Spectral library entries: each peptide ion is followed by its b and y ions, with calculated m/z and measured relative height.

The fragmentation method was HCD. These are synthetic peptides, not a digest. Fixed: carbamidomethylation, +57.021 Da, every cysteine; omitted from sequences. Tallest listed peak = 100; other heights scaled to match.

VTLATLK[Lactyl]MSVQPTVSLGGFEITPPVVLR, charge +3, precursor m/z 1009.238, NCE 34
x:175.119 abundance:11 ann:y1
x:201.123 abundance:7 ann:b2
x:288.203 abundance:5 ann:y2
x:292.200 abundance:2 ann:y5^2
x:314.207 abundance:8 ann:b3
x:340.726 abundance:7 ann:y6^2
x:385.245 abundance:5 ann:b4
x:387.271 abundance:8 ann:y3
x:486.292 abundance:7 ann:b5
x:486.340 abundance:1 ann:y4
x:583.393 abundance:6 ann:y5
x:599.376 abundance:11 ann:b6
x:614.358 abundance:1 ann:y11^2
x:680.445 abundance:100 ann:y6
x:781.493 abundance:63 ann:y7
x:799.492 abundance:12 ann:b7
x:891.512 abundance:1 ann:y17^2
x:894.577 abundance:43 ann:y8
x:930.533 abundance:7 ann:b8
x:1017.565 abundance:3 ann:b9
x:1023.620 abundance:36 ann:y9
x:1116.633 abundance:2 ann:b10
x:1170.688 abundance:17 ann:y10
x:1227.710 abundance:28 ann:y11
x:1244.692 abundance:6 ann:b11
x:1284.731 abundance:57 ann:y12
x:1397.815 abundance:9 ann:y13
x:1484.847 abundance:19 ann:y14
x:1583.916 abundance:3 ann:y15
x:1782.016 abundance:5 ann:y17

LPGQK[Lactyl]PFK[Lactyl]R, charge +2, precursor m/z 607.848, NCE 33
x:175.119 abundance:43 ann:y1
x:211.144 abundance:7 ann:b2
x:396.224 abundance:4 ann:b4
x:522.303 abundance:5 ann:y3
x:551.306 abundance:100 ann:y8^2
x:596.340 abundance:6 ann:b5
x:619.356 abundance:59 ann:y4
x:819.472 abundance:18 ann:y5
x:947.531 abundance:6 ann:y6
x:1004.552 abundance:44 ann:y7
x:1101.605 abundance:11 ann:y8

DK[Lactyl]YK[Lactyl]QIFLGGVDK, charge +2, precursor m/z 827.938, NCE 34
x:147.113 abundance:10 ann:y1
x:262.140 abundance:31 ann:y2
x:316.150 abundance:100 ann:b2
x:361.208 abundance:6 ann:y3
x:418.230 abundance:18 ann:y4
x:475.251 abundance:64 ann:y5
x:479.214 abundance:40 ann:b3
x:588.335 abundance:38 ann:y6
x:588.835 abundance:1 ann:y10^2
x:679.330 abundance:10 ann:b4
x:735.404 abundance:56 ann:y7
x:807.388 abundance:4 ann:b5
x:848.488 abundance:37 ann:y8
x:920.472 abundance:4 ann:b6
x:976.546 abundance:33 ann:y9
x:1067.541 abundance:1 ann:b7
x:1176.662 abundance:32 ann:y10
x:1339.726 abundance:28 ann:y11

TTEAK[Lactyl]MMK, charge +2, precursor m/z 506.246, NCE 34
x:147.113 abundance:99 ann:y1
x:203.103 abundance:45 ann:b2
x:278.153 abundance:28 ann:y2
x:305.159 abundance:6 ann:y4^2
x:405.198 abundance:13 ann:y6^2
x:409.194 abundance:37 ann:y3
x:609.310 abundance:27 ann:y4
x:680.347 abundance:61 ann:y5
x:809.390 abundance:100 ann:y6
x:910.437 abundance:26 ann:y7

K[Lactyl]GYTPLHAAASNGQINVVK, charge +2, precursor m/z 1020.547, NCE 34
x:147.113 abundance:59 ann:y1
x:246.181 abundance:86 ann:y2
x:258.145 abundance:100 ann:b2
x:345.250 abundance:28 ann:y3
x:421.208 abundance:97 ann:b3
x:459.293 abundance:48 ann:y4
x:522.256 abundance:48 ann:b4
x:654.855 abundance:35 ann:y13^2
x:734.863 abundance:58 ann:b14^2
x:869.452 abundance:36 ann:b7
x:940.489 abundance:37 ann:b8
x:958.532 abundance:37 ann:y9
x:1011.526 abundance:30 ann:b9
x:1029.569 abundance:36 ann:y10
x:1082.563 abundance:52 ann:b10
x:1100.606 abundance:26 ann:y11
x:1171.643 abundance:67 ann:y12
x:1308.702 abundance:64 ann:y13
x:1468.718 abundance:35 ann:b14
x:1518.839 abundance:47 ann:y15

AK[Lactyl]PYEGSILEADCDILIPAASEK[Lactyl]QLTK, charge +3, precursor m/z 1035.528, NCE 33
x:147.113 abundance:4 ann:y1
x:248.160 abundance:3 ann:y2
x:272.160 abundance:14 ann:b2
x:361.245 abundance:2 ann:y3
x:369.213 abundance:2 ann:b3
x:489.303 abundance:4 ann:y4
x:516.274 abundance:2 ann:b9^2
x:532.277 abundance:2 ann:b4
x:572.814 abundance:19 ann:y10^2
x:629.356 abundance:1 ann:y11^2
x:661.319 abundance:4 ann:b5
x:689.419 abundance:7 ann:y5
x:718.341 abundance:2 ann:b6
x:805.373 abundance:2 ann:b7
x:818.462 abundance:4 ann:y6
x:905.494 abundance:10 ann:y7
x:918.457 abundance:10 ann:b8
x:976.531 abundance:13 ann:y8
x:1031.541 abundance:7 ann:b9
x:1047.568 abundance:10 ann:y9
x:1144.621 abundance:100 ann:y10
x:1160.583 abundance:9 ann:b10
x:1231.620 abundance:3 ann:b11
x:1257.705 abundance:11 ann:y11
x:1346.647 abundance:2 ann:b12
x:1370.789 abundance:7 ann:y12
x:1417.212 abundance:1 ann:y25^2

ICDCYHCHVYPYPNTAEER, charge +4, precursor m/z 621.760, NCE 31
x:175.119 abundance:100 ann:y1
x:274.122 abundance:30 ann:b2
x:303.148 abundance:18 ann:y5^2
x:304.162 abundance:39 ann:y2
x:382.802 abundance:1 ann:b8^3
x:408.696 abundance:24 ann:y7^2
x:415.825 abundance:17 ann:b9^3
x:425.155 abundance:1 ann:b6^2
x:433.204 abundance:42 ann:y3
x:470.179 abundance:4 ann:b10^3
x:502.530 abundance:4 ann:b11^3
x:504.241 abundance:77 ann:y4
x:538.754 abundance:2 ann:y9^2
x:573.699 abundance:55 ann:b8^2
x:605.289 abundance:46 ann:y5
x:623.234 abundance:85 ann:b9^2
x:704.765 abundance:43 ann:b10^2
x:712.243 abundance:2 ann:b5
x:719.332 abundance:61 ann:y6
x:738.349 abundance:1 ann:y12^2
x:753.292 abundance:33 ann:b11^2
x:816.385 abundance:70 ann:y7
x:818.365 abundance:4 ann:y13^2
x:834.823 abundance:47 ann:b12^2
x:849.302 abundance:6 ann:b6
x:968.426 abundance:6 ann:y15^2
x:1076.501 abundance:5 ann:y9
x:1146.391 abundance:14 ann:b8
x:1245.460 abundance:8 ann:b9
x:1408.523 abundance:9 ann:b10

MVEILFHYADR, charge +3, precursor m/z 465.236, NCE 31
x:175.119 abundance:78 ann:y1
x:181.095 abundance:15 ann:y3^2
x:231.116 abundance:43 ann:b2
x:290.146 abundance:6 ann:y2
x:331.156 abundance:74 ann:y5^2
x:360.159 abundance:3 ann:b3
x:361.183 abundance:14 ann:y3
x:404.690 abundance:83 ann:y6^2
x:461.233 abundance:29 ann:y7^2
x:517.775 abundance:36 ann:y8^2
x:524.246 abundance:75 ann:y4
x:582.296 abundance:32 ann:y9^2
x:631.830 abundance:30 ann:y10^2
x:661.305 abundance:100 ann:y5
x:808.374 abundance:89 ann:y6
x:921.458 abundance:51 ann:y7
x:1034.542 abundance:14 ann:y8

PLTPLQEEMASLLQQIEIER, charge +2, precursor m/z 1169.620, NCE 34
x:175.119 abundance:89 ann:y1
x:211.144 abundance:100 ann:b2
x:304.162 abundance:12 ann:y2
x:312.192 abundance:39 ann:b3
x:409.245 abundance:7 ann:b4
x:417.246 abundance:12 ann:y3
x:546.288 abundance:18 ann:y4
x:659.372 abundance:21 ann:y5
x:787.431 abundance:13 ann:y6
x:915.489 abundance:38 ann:y7
x:1028.573 abundance:43 ann:y8
x:1039.513 abundance:8 ann:b9
x:1141.658 abundance:25 ann:y9
x:1228.690 abundance:81 ann:y10
x:1299.727 abundance:70 ann:y11
x:1430.767 abundance:56 ann:y12
x:1559.810 abundance:40 ann:y13
x:1688.852 abundance:44 ann:y14
x:1816.911 abundance:23 ann:y15

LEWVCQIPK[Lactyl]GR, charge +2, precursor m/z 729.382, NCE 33
x:175.119 abundance:80 ann:y1
x:232.140 abundance:16 ann:y2
x:243.134 abundance:21 ann:b2
x:429.213 abundance:20 ann:b3
x:528.282 abundance:6 ann:b4
x:529.309 abundance:100 ann:y4
x:642.393 abundance:24 ann:y5
x:770.452 abundance:26 ann:y6
x:1283.645 abundance:18 ann:b10

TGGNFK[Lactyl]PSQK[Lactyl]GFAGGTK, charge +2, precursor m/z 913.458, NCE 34
x:147.113 abundance:18 ann:y1
x:159.076 abundance:5 ann:b2
x:216.098 abundance:6 ann:b3
x:330.141 abundance:9 ann:b4
x:362.203 abundance:6 ann:y4
x:433.241 abundance:8 ann:y5
x:477.209 abundance:12 ann:b5
x:637.330 abundance:22 ann:y7
x:677.325 abundance:8 ann:b6
x:837.446 abundance:8 ann:y8
x:1052.537 abundance:9 ann:y10
x:1149.590 abundance:100 ann:y11
x:1349.706 abundance:13 ann:y12